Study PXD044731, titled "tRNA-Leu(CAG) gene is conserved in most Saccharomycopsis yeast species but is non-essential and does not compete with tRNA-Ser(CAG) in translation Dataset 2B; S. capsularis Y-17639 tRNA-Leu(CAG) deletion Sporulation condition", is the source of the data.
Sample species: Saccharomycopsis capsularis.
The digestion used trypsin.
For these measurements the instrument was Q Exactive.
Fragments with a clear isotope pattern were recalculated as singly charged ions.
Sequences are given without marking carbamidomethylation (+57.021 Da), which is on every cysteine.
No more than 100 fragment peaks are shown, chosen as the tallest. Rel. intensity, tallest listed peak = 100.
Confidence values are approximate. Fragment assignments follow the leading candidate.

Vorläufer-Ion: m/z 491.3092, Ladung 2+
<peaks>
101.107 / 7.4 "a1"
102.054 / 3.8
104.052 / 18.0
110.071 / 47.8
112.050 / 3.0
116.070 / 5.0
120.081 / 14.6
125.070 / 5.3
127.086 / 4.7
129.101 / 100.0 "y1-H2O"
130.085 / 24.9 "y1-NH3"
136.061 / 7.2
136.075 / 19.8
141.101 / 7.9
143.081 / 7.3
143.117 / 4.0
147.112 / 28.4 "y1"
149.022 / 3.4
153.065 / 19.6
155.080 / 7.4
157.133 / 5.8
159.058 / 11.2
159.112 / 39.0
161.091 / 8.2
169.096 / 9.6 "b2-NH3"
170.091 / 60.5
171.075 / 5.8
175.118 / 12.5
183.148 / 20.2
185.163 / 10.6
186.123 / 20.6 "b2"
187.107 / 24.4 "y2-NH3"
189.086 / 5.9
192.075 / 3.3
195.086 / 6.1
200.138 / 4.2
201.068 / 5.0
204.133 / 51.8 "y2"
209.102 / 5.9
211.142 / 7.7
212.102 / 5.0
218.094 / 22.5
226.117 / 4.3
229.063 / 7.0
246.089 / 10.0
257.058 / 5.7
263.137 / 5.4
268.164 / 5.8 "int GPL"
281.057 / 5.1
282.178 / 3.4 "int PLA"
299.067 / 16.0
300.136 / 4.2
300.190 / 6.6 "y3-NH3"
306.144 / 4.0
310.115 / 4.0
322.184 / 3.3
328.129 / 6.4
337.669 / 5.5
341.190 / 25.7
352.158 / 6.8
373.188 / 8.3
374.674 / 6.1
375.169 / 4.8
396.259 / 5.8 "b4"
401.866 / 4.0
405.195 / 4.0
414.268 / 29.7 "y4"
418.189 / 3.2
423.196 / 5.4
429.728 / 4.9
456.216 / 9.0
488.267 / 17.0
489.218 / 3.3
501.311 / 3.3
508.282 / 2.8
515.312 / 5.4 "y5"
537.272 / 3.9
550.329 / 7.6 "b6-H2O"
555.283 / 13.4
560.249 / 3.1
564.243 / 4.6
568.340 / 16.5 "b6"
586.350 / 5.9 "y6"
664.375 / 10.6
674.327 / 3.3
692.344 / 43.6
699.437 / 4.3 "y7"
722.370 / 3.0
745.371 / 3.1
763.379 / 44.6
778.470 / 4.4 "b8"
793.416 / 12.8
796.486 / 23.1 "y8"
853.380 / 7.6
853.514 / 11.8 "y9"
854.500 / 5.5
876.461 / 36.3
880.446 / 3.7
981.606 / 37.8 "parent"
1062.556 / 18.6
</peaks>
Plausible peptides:
1. KGPLATPIGK (almost certain)
Modified residues: none | Formula: C45H80N12O12 | Calculated monoisotopic mass: 980.6019 Da | Mass error: +2.0 ppm | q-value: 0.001 | Protein: Isocitrate dehydrogenase [NAD] subunit 2, mitochondrial (DASC09_009100, A0AAV5QGK1)